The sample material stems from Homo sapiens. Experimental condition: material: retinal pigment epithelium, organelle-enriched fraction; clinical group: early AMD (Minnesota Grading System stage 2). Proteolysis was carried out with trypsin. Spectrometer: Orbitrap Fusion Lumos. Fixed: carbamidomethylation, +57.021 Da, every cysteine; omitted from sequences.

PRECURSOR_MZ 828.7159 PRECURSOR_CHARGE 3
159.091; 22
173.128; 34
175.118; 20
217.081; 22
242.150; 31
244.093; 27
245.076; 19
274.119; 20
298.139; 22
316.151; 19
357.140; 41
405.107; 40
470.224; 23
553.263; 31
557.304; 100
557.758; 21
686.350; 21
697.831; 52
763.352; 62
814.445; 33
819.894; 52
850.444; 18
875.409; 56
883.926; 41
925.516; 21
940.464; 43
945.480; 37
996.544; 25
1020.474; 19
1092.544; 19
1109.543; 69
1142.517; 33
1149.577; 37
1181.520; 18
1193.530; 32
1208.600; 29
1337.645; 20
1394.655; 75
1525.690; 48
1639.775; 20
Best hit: VTDECIQIMGGMGFMKEPGVER (99%)
Elemental formula: C104H170N28O34S4; Intensity explained: 71%; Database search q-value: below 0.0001; Order not shown by the fragments: V1-T2, G11-M12, P18-E21
Ions assigned: 173.128 is a2; 175.118 is y1; 217.081 is TD internal; 242.150 is IQ internal; 245.076 is DE internal; 274.119 is CI internal; 298.139 is b3-18; 316.151 is b3; 405.107 is DEC internal; 557.304 is y5; 686.350 is y6; 697.831 is y13^2; 763.352 is y14^2; 814.445 is y7; 819.894 is y15^2; 875.409 is y16-17^2; 883.926 is y16^2; 940.464 is y17^2; 945.480 is y8; 1020.474 is y18^2; 1092.544 is y9; 1142.517 is y20^2; 1149.577 is y10; 1337.645 is y12; 1394.655 is y13; 1525.690 is y14